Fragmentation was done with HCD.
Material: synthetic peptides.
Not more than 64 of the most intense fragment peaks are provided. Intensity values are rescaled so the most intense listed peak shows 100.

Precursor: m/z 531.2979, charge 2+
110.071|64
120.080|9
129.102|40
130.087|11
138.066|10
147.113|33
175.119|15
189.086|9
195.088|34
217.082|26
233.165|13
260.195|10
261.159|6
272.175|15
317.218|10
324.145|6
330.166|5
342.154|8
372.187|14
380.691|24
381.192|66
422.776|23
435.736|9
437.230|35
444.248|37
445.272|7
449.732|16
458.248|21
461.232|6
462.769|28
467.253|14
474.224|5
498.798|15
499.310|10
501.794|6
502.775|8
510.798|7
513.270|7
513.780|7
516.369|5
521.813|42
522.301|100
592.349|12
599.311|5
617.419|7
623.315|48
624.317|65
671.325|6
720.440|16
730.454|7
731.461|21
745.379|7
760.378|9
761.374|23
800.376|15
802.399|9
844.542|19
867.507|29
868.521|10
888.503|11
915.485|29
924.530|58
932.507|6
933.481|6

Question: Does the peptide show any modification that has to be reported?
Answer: Modifications to report: none.

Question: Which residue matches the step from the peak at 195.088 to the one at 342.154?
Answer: The spacing of 147.066 matches phenylalanine (F), whose residue mass is 147.068.

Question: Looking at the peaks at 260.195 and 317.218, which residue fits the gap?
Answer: Delta = 57.023; match: glycine (G) (residue mass 57.021).

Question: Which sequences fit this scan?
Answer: HGFKFQGIK
P(correct): 0.99

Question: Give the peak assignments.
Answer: 110.07 [immonium H], 924.53 [y8], 129.10 [y1-H2O], 195.09 [b2], 147.11 [y1], 867.51 [y7], 915.49 [b8], 462.77 [y8^2+], 458.25 [b8^2+], 449.73 [b8-NH3^2+], 720.44 [y6], 592.35 [y5], 130.09 [y1-NH3], 260.20 [y2], 317.22 [y3], 120.08 [immonium F], 802.40 [b7], 342.15 [b3], 745.38 [b6], 445.27 [y4], 324.15 [b3-H2O], 599.31 [b5-H2O]

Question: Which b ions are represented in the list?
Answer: b2, b3, b6, b7 and b8.